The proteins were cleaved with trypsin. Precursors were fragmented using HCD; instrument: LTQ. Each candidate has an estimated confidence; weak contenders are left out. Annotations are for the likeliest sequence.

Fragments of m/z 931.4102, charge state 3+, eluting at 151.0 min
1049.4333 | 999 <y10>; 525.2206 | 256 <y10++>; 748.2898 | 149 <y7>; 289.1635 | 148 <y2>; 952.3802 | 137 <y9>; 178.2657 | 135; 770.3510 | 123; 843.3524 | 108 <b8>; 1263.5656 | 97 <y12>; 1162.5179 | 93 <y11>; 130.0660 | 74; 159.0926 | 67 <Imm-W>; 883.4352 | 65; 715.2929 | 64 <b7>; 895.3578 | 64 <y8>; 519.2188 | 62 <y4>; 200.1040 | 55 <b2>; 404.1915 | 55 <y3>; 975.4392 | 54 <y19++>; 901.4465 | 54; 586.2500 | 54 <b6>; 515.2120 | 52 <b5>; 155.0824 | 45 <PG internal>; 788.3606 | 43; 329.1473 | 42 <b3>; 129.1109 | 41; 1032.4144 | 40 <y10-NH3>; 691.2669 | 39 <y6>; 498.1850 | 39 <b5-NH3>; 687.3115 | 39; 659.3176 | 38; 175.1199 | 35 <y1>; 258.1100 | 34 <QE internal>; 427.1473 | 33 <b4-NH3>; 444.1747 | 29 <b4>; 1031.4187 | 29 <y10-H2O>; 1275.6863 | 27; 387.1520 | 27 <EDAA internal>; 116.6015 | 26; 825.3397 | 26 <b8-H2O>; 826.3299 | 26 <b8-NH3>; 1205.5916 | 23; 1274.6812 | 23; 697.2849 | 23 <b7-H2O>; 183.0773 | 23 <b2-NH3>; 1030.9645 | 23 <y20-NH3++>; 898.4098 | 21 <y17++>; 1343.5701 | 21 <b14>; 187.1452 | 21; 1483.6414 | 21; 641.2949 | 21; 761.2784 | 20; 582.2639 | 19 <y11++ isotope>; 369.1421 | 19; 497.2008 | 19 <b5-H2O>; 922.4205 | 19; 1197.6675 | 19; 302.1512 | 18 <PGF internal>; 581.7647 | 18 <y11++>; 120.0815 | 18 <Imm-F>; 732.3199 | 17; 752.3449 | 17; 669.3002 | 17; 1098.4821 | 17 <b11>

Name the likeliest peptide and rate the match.
AQEDAAEQPGTTSGWTLPGFGGDDDNR (99%)

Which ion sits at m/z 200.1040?
The identity of the m/z 200.1040 peak is b2: the first 2 residues (AQ), charge 1+.